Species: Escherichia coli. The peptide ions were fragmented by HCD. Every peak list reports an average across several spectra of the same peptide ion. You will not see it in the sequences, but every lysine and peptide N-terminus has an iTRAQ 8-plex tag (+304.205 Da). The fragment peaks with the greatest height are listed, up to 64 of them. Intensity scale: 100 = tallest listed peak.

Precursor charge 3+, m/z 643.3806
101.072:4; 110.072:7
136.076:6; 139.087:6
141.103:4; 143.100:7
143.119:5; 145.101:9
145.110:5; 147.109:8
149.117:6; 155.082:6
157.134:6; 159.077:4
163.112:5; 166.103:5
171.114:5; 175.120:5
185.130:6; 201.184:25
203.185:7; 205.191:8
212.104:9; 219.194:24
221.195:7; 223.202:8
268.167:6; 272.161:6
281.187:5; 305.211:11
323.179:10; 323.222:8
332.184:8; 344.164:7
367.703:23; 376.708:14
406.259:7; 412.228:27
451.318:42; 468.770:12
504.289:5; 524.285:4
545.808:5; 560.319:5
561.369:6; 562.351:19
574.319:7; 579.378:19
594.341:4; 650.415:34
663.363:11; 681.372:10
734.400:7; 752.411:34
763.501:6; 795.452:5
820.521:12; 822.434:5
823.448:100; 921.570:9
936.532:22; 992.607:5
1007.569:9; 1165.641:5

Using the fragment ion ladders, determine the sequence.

The precursor sits at m/z 643.3806 with charge 3+, so the neutral mass is 1927.120 Da.

For the y series, read from the C-terminus and start from water plus a proton (19.018):
y1 451.318: +432.300 = K(+304.21)
y2 579.378: +128.060 = Q
y3 650.415: +71.037 = A
y4 763.501: +113.086 = L/I
y5 820.521: +57.020 = G
y6 921.570: +101.049 = T
y7 992.607: +71.037 = A
Mass difference, last y ion to MH+: 935.52 = residues left unassigned

Start at 1.007 (a proton) and follow the b series from the N-terminus:
b1 406.259: +405.252 = T with the terminal +304.21
b3 594.341: +188.082 = a gap that fits S + T (order open)
b4 681.372: +87.031 = S
b5 752.411: +71.039 = A
b6 823.448: +71.037 = A
b7 936.532: +113.084 = L/I
b8 1007.569: +71.037 = A
b10 1165.641: +158.072 = a gap that fits A + S, or G + T (order open)

Putting the steps together: T{188.082}SAALATGLAQK. This is not a full sequence. Mass does not tell L from I, so L stands for either.

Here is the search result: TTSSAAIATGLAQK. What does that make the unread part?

- TS: calculated 188.080, observed 188.082
Calculated mass 1927.120 Da; observed 1927.120 Da.

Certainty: firm
Assignments:
* 451.32 = y(1)+
* 579.38 = y(2)+
* 650.42 = y(3)+
* 763.50 = y(4)+
* 820.52 = y(5)+
* 921.57 = y(6)+
* 992.61 = y(7)+
* 406.26 = b(1)+
* 594.34 = b(3)+
* 681.37 = b(4)+
* 752.41 = b(5)+
* 823.45 = b(6)+
* 936.53 = b(7)+
* 1007.57 = b(8)+
* 1165.64 = b(10)+
* 561.37 = y(2)-H2O+
* 562.35 = y(2)-NH3+
* 663.36 = b(4)-H2O+
* 734.40 = b(5)-H2O+
* 795.45 = a(6)+
* 143.12 = int. GL-CO
* 157.13 = int. AI-CO
* 159.08 = int. SA
* 171.11 = int. GL
* 185.13 = int. AI
* 272.16 = int. TGL
* 101.07 = Imm-Q
* 305.21 = whole tag